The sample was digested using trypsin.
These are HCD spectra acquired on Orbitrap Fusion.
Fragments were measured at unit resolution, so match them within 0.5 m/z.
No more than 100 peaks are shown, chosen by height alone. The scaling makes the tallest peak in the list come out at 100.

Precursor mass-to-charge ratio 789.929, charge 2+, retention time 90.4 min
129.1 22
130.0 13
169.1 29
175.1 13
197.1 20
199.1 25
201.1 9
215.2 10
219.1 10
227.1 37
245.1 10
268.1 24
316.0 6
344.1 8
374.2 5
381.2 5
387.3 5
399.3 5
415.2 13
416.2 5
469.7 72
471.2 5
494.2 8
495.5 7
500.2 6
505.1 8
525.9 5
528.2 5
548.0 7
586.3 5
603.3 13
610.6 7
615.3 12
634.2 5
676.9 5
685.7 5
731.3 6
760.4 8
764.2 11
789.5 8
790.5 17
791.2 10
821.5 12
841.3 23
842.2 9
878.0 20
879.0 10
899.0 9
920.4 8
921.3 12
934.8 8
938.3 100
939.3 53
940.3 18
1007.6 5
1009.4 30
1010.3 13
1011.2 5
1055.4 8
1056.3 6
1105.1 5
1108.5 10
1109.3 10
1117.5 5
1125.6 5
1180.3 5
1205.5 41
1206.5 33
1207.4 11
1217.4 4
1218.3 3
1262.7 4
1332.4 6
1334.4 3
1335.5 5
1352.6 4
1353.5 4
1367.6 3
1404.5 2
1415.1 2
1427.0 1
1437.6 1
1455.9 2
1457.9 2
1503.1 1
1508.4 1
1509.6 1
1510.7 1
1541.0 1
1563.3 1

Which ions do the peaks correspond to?
y1 175.1, y5 615.3, y7 841.3, y8 938.3, y8^2+ 469.7, y9 1009.4, y9^2+ 505.1, y10 1108.5, y11 1205.5, y11^2+ 603.3, y12 1352.6, y12^2+ 676.9, b2 227.1, b3 374.2, b4 471.2, y4-H2O 500.2, y8-H2O 920.4, y8-NH3 921.3, a2 199.1, y7 isotope 842.2, y8 isotope 939.3, y9 isotope 1010.3, y11 isotope 1206.5, y12 isotope 1353.5

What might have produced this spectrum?
LLFPVAPPEPVEDR
Confidence in the match: very strong
Alternatives: none in contention

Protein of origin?
Ras GTPase-activating protein 1 isoform X1 (rasa1.L, A0A8J1L7B9), residues 165 to 178; number of other genes with the same peptide: 1.

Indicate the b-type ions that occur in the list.
b2, b3 and b4.

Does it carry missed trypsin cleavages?
None present.

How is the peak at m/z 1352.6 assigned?
m/z 1352.6 corresponds to y12, i.e. the last 12 residues (FPVAPPEPVEDR), charge 1+.